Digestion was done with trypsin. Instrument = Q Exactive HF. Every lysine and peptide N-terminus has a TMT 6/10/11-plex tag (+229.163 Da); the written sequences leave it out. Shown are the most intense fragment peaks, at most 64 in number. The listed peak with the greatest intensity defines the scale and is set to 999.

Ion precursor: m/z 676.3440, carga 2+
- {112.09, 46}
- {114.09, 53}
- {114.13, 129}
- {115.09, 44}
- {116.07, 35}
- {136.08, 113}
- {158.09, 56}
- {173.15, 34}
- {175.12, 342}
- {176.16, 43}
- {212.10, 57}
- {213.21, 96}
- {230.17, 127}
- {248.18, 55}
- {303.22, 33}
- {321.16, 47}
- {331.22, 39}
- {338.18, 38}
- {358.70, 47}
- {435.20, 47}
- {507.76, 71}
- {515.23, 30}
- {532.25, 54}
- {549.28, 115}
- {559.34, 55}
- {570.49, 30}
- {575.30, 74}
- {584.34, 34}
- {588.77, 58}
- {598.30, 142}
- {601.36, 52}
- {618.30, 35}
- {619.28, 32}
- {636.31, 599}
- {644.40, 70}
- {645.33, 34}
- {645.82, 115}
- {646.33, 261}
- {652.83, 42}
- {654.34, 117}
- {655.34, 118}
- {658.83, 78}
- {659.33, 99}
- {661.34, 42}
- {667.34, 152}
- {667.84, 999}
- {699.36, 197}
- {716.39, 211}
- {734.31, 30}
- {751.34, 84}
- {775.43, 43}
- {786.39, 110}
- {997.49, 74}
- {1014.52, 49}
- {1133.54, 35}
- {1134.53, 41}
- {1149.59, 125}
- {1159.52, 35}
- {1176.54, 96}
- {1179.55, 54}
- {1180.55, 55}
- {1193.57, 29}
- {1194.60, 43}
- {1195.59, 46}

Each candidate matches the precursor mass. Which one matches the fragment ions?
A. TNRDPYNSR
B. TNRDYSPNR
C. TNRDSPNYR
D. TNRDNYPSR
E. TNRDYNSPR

Answer: C, TNRDSPNYR. In terms of matched b and y ions, the counts are 7 for A, 8 for B, 11 for C, 7 for D and 7 for E.

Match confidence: very high, 99%
Peaks accounted for:
mz,ion
175.12,y1
338.18,y2
549.28,y4
636.31,y5
751.34,y6
331.22,b1
601.36,b3
716.39,b4
358.70,b4(2+)
1014.52,b7
507.76,b7(2+)
158.09,y1-17
321.16,y2-17
435.20,y3-17
532.25,y4-17
618.30,y5-18
619.28,y5-17
734.31,y6-17
584.34,b3-17
699.36,b4-17
786.39,b5-17
997.49,b7-17
303.22,a1
667.34,parent-18(2+)
667.84,parent-17(2+)
212.10,int PN
112.09,Imm-R-17
136.08,Imm-Y
230.17,whole tag